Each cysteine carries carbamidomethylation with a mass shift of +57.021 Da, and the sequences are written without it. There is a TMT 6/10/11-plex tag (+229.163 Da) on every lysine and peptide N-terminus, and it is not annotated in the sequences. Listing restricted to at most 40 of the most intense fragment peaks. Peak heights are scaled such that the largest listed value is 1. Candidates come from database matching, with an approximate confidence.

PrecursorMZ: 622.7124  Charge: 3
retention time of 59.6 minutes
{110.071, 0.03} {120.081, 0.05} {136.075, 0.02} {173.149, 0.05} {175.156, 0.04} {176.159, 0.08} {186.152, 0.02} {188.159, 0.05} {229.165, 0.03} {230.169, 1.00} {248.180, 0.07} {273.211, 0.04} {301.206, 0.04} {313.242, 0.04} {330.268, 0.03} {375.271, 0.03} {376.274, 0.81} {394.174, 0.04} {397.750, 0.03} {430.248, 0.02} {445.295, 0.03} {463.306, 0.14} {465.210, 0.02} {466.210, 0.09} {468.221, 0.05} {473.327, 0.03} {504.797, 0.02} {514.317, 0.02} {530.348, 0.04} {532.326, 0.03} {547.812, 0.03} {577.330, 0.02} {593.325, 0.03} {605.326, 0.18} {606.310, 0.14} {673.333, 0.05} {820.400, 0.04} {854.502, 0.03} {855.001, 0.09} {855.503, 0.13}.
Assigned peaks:
imm F: 120.081
intact tag: 230.169
a1: 273.211
b1: 301.206
y1: 376.274
b2: 430.248
b4: 673.333
b5: 820.400
Leading candidate: AENEFVTLKK 0.50; alternatively AENEFVTIKK 0.50

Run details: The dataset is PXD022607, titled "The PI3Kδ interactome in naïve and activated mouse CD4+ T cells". Taxonomy: Mus musculus. Experimental condition: material: CD4+ T cell blasts; extract: streptavidin affinity purification; mixed: p110δ-AviTag vs control pull-down, unstimulated vs TCR-stimulated. The protease used was trypsin. Recorded with HCD fragmentation (instrument: Q Exactive Plus).